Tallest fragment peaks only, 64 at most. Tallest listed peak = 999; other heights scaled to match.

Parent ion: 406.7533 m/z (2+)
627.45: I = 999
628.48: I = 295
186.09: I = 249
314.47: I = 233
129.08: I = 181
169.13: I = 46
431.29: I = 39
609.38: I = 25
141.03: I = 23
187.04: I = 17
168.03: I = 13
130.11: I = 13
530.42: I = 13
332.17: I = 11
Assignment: GKPVVQGK (0.99)
Formula: C36H65N11O10
Theoretical neutral mass: 811.4916 Da
Mass error: +0.6 ppm
Explained intensity: 96%
Cleavages seen: 4 of 7
Protein match: Uncharacterized ABC transporter ATP-binding protein YhaQ (yhaQ, C0SPB4)
Precursor neutral mass: 811.492 Da
Labelled peaks:
mz,ion
129.08,y1-H2O
169.13,b2-NH3
186.09,b2
314.47,y6^2
332.17,y3
431.29,y4
609.38,b6
627.45,y6
628.48,y6 M+1

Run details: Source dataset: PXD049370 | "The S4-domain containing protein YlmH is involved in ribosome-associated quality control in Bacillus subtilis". In terms of species, the sample is from Bacillus subtilis subsp. subtilis str. 168. The study looks for new ribosome rescue factors in Bacillus subtilis and identifies YlmH as a ribosome-associated quality control factor. Proteomics of anti-FLAG pull-downs (YlmH-FLAG, other tagged proteins and an untagged control) confirmed that YlmH co-purifies with 50S ribosomal subunit proteins. Experimental condition: strain: 168; material: cells; medium: LB; extract: anti-FLAG affinity pull-down, in-gel tryptic digest. Protease used: trypsin. The data come from Q Exactive Plus. Fragment masses are of low resolution, good to about 0.5 m/z.